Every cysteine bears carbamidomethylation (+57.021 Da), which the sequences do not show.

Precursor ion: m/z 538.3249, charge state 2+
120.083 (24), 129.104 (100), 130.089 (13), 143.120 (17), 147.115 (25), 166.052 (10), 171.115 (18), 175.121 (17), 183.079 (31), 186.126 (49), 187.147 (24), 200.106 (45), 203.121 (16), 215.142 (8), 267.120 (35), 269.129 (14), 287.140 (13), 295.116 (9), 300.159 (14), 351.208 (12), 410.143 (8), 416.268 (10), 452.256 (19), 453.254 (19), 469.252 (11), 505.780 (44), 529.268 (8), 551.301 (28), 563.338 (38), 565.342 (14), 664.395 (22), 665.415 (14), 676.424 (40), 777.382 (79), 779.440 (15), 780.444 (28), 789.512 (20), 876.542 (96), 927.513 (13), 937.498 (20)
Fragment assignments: 175.121 is y1, 416.268 is y3, 563.338 is y4, 676.424 is y5, 789.512 is y6, 876.542 is y7, 200.106 is b2, 287.140 is b3, 183.079 is b2-NH3, 269.129 is b3-H2O, 120.083 is immonium F
ID: AQSLLFQLR (near certain)
Mods: none
Calculated mass: 1074.6186 Da
Matched intensity: 34%
Bond coverage: 6 of 8
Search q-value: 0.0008
Measured neutral mass: 1074.635 Da
Apparently also in the isolation window: M[+15.9949]FDVLTGFK (2+), giving 147.115 is y1, 295.116 is b2, 351.208 is y3, 410.143 is b3, 452.256 is y4, 565.342 is y5, 779.440 is y7

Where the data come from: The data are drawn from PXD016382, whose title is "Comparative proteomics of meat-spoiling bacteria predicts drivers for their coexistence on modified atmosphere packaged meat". Recorded for this sample: material: bacterial cells; medium: meat simulation medium; time: exponential growth phase. The protease here was trypsin. Mass spectrometer Q Exactive HF-X, fragmentation HCD.